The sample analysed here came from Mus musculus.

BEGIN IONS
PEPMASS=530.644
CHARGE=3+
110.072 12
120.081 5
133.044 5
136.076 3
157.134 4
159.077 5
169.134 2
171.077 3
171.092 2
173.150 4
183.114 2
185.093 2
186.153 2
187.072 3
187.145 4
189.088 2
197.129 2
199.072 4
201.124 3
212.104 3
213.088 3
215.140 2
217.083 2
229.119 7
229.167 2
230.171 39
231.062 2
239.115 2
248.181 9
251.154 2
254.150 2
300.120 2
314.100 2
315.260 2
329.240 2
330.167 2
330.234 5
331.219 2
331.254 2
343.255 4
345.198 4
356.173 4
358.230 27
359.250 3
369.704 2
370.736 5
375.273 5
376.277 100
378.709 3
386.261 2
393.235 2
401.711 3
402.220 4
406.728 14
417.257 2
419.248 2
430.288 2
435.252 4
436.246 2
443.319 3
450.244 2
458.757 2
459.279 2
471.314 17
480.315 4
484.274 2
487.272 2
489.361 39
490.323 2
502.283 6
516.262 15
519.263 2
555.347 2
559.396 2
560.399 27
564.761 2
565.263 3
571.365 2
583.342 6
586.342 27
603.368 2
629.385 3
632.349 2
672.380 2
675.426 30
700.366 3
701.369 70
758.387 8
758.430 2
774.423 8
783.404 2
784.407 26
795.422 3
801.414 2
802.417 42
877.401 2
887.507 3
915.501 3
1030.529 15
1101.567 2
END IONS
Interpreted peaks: y1 +K(tmt) at 376.28; y2 +I at 489.36; y3 +A at 560.40; y4 +D at 675.43; b1 +(tmt)-Q at 358.23; b2 +L at 471.31; b3 +N(deam) at 586.34; b4 +D at 701.37; b5 +T at 802.42; b6 +L at 915.50; b7 +D at 1030.53; b8 +A at 1101.57; y1-NH3 at 359.25; b5-H2O at 784.41; a1 at 330.23; a2 at 443.32; a5 at 774.42; a6 at 887.51; DA-CO internal at 159.08; DA internal at 187.07; TL-CO internal at 187.15; DT-CO internal at 189.09; TL-H2O internal at 197.13; DT-H2O internal at 199.07; LN(deam)-CO internal at 201.12; TL internal at 215.14; DT internal at 217.08; LN(deam) internal at 229.12; N(deam)D internal at 231.06; DTL internal at 330.17; intact tag at 230.17
Peptide matches:
#1 (tmt)-QLN(deam)DTLDAIK(tmt), probability 99%
Modified residues: a TMT 6/10/11-plex tag on the N-terminus, deamidation on N3 and a TMT 6/10/11-plex tag on K10; Formula: C64[13C]8H122N14[15N]2O23; Share of listed intensity explained: 70%; Source protein: Transmembrane emp24 domain-containing protein 6 (Tmed6, Q9CQG0); Protein positions: 154-163; Protein's organism: Mus musculus; Observed mass: 1588.910 Da; Stretches of unproven order: none